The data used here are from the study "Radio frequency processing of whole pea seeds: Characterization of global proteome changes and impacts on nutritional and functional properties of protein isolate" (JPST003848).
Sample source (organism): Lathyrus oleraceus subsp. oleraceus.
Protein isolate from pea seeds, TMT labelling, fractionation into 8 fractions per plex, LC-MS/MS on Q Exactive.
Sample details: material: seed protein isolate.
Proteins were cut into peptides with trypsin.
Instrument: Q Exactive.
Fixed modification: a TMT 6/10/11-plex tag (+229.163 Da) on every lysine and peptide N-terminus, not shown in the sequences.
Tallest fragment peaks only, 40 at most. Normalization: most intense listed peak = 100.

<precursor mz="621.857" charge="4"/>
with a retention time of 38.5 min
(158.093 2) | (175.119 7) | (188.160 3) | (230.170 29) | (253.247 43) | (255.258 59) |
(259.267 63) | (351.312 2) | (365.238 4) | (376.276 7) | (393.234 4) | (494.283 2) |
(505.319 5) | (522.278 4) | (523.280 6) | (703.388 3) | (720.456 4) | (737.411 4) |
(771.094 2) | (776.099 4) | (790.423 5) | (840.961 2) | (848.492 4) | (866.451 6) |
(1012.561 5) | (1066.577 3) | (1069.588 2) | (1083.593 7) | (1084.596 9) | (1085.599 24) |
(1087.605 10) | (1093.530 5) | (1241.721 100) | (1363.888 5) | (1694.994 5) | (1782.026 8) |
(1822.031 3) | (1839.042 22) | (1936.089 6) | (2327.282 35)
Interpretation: SSSKKSVSSESGPFNLR
Estimated probability: 90%
Modified residues: only the fixed ones
Monoisotopic mass: 2483.3952 Da
Measured neutral mass: 2483.399 Da
Order taken from the database: S2-V7, S8-E10, F14-L16
Peak assignments: y1-NH3 (158.093); y1 (175.119); cleaved tag (230.170); y6 (703.388); y7 (790.423); y16++ (1084.596); y10 (1093.530); b10 (1694.994); b11 (1782.026); b12-NH3 (1822.031); b12 (1839.042); b13 (1936.089)